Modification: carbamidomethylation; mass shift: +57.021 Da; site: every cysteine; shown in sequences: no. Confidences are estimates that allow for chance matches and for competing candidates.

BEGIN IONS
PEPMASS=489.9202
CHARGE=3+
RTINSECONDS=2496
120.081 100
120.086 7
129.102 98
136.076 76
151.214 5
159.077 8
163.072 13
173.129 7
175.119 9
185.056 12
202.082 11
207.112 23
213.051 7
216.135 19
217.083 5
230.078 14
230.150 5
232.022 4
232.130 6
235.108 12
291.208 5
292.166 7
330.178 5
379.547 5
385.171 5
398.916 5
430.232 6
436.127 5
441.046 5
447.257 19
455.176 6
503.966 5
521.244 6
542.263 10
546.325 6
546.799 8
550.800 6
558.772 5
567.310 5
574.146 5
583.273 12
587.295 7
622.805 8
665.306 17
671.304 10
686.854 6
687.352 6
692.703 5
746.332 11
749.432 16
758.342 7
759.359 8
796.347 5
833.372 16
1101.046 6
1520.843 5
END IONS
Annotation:
* 232.130 = y2 +NV
* 447.257 = y4 +SK
* 546.325 = y5 +V
* 230.078 = b2 +DN
* 759.359 = b7
* 430.232 = y4-NH3
* 213.051 = b2-NH3
* 202.082 = a2
* 330.178 = internal-KSN
* 136.076 = imm(Y)
Proposed peptides:
  DNSIKSNYVSKNV, probable, 90%
Mods: none | Precursor mass error: +1.5 ppm | Intensity explained: 22% | Backbone bonds with an ion: 5 of 12 | Residues the ladder does not order: D1-N2, S3-N7, S10-K11, N12-V13

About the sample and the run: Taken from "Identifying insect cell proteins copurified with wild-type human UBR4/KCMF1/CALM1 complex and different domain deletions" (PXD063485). The origin of the sample is Trichoplusia ni. The sample: strain: High Five cells; material: purified recombinant human UBR4/KCMF1/CALM1 complex with copurified insect proteins; extract: HisTrap affinity and size-exclusion purification. The protease used was Asp-N. Mass spectrometer Orbitrap Exploris 480, fragmentation HCD.